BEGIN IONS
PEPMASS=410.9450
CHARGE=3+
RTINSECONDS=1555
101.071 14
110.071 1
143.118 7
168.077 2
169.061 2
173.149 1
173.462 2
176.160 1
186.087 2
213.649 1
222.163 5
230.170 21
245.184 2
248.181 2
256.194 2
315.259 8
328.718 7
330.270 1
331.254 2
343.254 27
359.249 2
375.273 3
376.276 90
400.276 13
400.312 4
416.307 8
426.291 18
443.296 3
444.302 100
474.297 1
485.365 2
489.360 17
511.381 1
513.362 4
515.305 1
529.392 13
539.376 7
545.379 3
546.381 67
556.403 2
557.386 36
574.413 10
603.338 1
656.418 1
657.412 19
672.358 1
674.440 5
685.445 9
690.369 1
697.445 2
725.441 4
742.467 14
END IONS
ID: (tmt)-LTIQGLK(tmt) 70% / (tmt)-LTLQGLK(tmt) 25%
These differ only by I and L, which have the same mass.
Identified fragments (first sequence): [(101.07, "imm Q"), (186.09, "internal QG"), (230.17, "intact tag"), (245.18, "y2++"), (315.26, "a1+"), (343.25, "b1+"), (359.25, "y1-NH3+"), (376.28, "y1+"), (416.31, "a2+"), (426.29, "b2-H2O+"), (444.30, "b2+"), (489.36, "y2+"), (529.39, "a3+"), (539.38, "b3-H2O+"), (546.38, "y3+"), (557.39, "b3+"), (657.41, "y4-NH3+"), (674.44, "y4+"), (685.45, "b4+"), (725.44, "b5-NH3+"), (742.47, "b5+")]

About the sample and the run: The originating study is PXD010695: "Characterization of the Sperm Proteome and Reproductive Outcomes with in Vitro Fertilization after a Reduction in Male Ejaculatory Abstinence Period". The sample material stems from Homo sapiens. Sample conditions: material: sperm from semen; clinical group: normal. The protein sample was treated with trypsin for digestion. MS/MS on Orbitrap Fusion, fragmentation by HCD.